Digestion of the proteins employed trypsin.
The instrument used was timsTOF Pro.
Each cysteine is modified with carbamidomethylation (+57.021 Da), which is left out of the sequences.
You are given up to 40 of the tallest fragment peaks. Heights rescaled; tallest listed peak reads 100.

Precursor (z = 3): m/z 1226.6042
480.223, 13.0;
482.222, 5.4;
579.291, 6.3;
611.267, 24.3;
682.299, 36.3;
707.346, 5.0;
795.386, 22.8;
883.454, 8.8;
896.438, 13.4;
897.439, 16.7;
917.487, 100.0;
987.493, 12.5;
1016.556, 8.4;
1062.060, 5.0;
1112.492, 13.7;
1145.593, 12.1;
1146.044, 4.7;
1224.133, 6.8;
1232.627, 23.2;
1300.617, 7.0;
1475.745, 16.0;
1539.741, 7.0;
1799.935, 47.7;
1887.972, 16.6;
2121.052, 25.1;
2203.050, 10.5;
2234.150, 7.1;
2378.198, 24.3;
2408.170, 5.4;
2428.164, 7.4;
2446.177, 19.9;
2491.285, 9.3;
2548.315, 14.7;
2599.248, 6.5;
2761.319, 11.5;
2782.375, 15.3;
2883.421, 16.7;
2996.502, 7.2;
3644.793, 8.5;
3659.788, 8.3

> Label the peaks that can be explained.
480.223 y4, 482.222 b4, 579.291 y5, 611.267 b5, 682.299 b6, 707.346 y6, 795.386 b7, 896.438 b8, 917.487 y8, 987.493 y19 2+, 1016.556 y9, 1112.492 b10-H2O, 1145.593 y10, 1232.627 y11, 1300.617 b12, 1475.745 y14, 1539.741 b15-H2O, 1799.935 y17, 2121.052 y20, 2203.050 b21, 2234.150 y21, 2378.198 y23, 2428.164 b24-H2O, 2446.177 b24, 2491.285 y24, 2548.315 y25, 2761.319 b27, 2782.375 y27, 2883.421 y28, 2996.502 y29

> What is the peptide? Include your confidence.
[Gln->pyro-Glu]-QELQEALTSM[Oxidation]GLGSLFSSPNLSGVSEVPLQVSSMR
Reliability: 99%

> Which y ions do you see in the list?
y4, y5, y6, y8, y9, y10, y11, y14, y17, y19, y20, y21, y23, y24, y25, y27, y28 and y29.

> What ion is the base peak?
For m/z 917.487, the assignment is y8: the last 8 residues (PLQVSSMR), charge 1+.